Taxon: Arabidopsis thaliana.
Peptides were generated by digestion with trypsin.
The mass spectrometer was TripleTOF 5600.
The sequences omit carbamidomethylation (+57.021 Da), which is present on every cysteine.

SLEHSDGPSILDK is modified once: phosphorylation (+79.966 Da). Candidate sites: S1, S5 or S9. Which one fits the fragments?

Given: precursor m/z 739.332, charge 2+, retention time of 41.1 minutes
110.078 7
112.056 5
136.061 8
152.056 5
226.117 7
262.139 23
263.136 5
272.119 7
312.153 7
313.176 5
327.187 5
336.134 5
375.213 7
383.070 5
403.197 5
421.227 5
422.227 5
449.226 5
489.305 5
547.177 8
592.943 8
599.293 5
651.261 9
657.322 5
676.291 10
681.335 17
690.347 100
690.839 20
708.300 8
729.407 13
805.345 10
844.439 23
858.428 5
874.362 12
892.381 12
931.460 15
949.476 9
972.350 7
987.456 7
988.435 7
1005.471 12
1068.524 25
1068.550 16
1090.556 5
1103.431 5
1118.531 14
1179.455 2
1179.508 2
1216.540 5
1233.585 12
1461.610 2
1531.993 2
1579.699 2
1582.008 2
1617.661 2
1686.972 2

The modified site is S1, giving S(+79.97)LEHSDGPSILDK. A fit to y11^2+ at 599.293, y9 at 931.460 and y10 at 1068.524 is obtained with S1 and not with S5. y8 at 844.439, y9 at 931.460 and y10 at 1068.524 will fit S1 but will not fit S9.

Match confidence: confident
What each peak is: 690.347 -> precursor-98^2+ | 1068.524 -> y10 | 262.139 -> y2 | 844.439 -> y8 | 931.460 -> y9 | 1118.531 -> b11-98 | 729.407 -> y7 | 892.381 -> b9-98 | 1233.585 -> b12-98 | 1005.471 -> b10-98 | 805.345 -> b8-98 | 651.261 -> b6-98 | 708.300 -> b7-98 | 312.153 -> b3-98 | 972.350 -> b9-18 | 599.293 -> y11^2+ | 1103.431 -> b10 | 1216.540 -> b11